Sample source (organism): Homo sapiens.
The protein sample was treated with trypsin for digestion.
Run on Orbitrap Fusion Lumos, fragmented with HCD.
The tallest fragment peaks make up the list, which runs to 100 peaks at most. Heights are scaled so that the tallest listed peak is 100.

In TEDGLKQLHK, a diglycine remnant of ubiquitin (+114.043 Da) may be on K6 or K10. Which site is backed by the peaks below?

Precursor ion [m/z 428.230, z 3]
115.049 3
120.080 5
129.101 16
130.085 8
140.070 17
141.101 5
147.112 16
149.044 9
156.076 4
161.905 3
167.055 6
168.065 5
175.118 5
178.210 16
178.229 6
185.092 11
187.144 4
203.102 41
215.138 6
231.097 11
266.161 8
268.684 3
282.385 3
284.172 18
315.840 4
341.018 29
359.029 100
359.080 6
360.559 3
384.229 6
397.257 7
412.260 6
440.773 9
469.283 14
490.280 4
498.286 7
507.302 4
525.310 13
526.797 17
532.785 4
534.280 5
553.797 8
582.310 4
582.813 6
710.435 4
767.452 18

It is on K6, making the peptide TEDGLK(gg)QLHK. Compatible with y1 at 147.112, y2 at 284.172 and y4 at 525.310: K6. Not compatible: K10.

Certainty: confident, 99%
Peak labels: 129.101 is y1-H2O | 130.085 is y1-NH3 | 147.112 is y1 | 203.102 is a2 | 231.097 is b2 | 266.161 is y2-H2O | 284.172 is y2 | 384.229 is y5²⁺ | 397.257 is y3 | 440.773 is y6²⁺ | 469.283 is y7²⁺ | 507.302 is y4-H2O | 525.310 is y4 | 526.797 is y8²⁺ | 582.310 is y9-H2O²⁺ | 582.813 is y9-H2O²⁺ isotope | 767.452 is y5